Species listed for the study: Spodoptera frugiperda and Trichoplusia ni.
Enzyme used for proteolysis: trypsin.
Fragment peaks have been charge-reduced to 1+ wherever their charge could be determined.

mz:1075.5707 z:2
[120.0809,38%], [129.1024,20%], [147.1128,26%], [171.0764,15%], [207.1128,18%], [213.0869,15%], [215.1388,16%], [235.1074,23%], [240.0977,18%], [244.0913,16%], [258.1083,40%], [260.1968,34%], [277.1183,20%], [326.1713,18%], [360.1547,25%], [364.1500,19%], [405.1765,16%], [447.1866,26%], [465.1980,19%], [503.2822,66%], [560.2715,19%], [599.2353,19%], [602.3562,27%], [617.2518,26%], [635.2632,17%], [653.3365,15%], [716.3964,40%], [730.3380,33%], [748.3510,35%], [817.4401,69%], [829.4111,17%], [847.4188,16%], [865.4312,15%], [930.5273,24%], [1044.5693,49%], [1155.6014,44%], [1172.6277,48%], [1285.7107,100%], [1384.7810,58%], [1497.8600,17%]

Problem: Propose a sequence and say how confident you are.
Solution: STSFETLVIQNITNVNELK
Confidence: almost certain, 99%

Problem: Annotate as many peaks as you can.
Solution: {"1285.7107": "y11", "817.4401": "y7", "503.2822": "y4", "1384.7810": "y12", "1044.5693": "y9", "1172.6277": "y10", "1155.6014": "y10-NH3", "258.1083": "b3-H2O", "716.3964": "y6", "120.0809": "imm F", "748.3510": "b7-H2O", "260.1968": "y2", "602.3562": "y5", "147.1128": "y1", "930.5273": "y8", "235.1074": "internal SF", "277.1183": "internal FE", "129.1024": "y1-H2O", "364.1500": "internal SFE", "465.1980": "internal TSFE", "207.1128": "internal SF-CO", "1497.8600": "y13", "635.2632": "b6-H2O", "847.4188": "b8-H2O", "244.0913": "internal NE", "215.1388": "internal TL", "405.1765": "b4-H2O", "865.4312": "b8", "171.0764": "b2-H2O"}

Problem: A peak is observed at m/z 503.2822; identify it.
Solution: Ion y4 is the peak at m/z 503.2822: the last 4 residues (NELK), charge 1+.